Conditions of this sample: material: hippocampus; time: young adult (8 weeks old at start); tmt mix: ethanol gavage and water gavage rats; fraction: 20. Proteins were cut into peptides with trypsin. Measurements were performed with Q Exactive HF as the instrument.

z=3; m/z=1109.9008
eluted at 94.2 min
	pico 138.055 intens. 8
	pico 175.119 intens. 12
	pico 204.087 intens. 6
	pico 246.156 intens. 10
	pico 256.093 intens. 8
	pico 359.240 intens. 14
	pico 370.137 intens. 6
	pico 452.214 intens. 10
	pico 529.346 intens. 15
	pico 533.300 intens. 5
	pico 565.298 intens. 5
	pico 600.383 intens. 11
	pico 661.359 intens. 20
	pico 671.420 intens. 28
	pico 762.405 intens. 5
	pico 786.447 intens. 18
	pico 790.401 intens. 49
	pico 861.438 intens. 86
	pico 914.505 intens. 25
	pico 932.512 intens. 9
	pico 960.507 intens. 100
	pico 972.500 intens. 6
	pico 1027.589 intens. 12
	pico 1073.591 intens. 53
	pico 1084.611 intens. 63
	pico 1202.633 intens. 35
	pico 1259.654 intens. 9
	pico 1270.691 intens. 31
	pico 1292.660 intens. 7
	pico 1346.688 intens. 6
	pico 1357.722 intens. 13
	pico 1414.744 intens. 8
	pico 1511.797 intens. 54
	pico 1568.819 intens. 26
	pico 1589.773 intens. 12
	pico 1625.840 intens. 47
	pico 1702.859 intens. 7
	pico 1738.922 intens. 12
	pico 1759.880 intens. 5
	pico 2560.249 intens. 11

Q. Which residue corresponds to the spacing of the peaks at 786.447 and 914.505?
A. gap=128.058; residue=glutamine (Q); residue mass=128.059

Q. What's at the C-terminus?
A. Arginine, R.

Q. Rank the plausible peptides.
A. (+304.21)-GGNQEAVIEGSGGELGGPGSWGLQDAAGLLAR (almost certain)

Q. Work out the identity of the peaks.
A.
175.12,y1
246.16,y2
359.24,y3
529.35,y5
533.30,b3
600.38,y6
661.36,b4
671.42,y7
762.41,a5
786.45,y8
790.40,b5
861.44,b6
914.51,y9
932.51,a7
960.51,b7
1027.59,y10
1073.59,b8
1084.61,y11
1202.63,b9
1259.65,b10
1270.69,y12
1346.69,b11
1357.72,y13
1414.74,y14
1511.80,y15
1568.82,y16
1589.77,b14
1625.84,y17
1702.86,b15
1738.92,y18
1759.88,b16

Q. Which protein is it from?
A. Aspartate beta-hydroxylase domain containing 1 (Asphd1, D3ZWE1), residues 4 to 35.

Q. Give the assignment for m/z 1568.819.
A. The signal at m/z 1568.819 corresponds to y16, namely the last 16 residues (GPGSWGLQDAAGLLAR), charge 1+.

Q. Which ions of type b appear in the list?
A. b3, b4, b5, b6, b7, b8, b9, b10, b11, b14, b15 and b16.

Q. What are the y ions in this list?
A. y1, y2, y3, y5, y6, y7, y8, y9, y10, y11, y12, y13, y14, y15, y16, y17 and y18.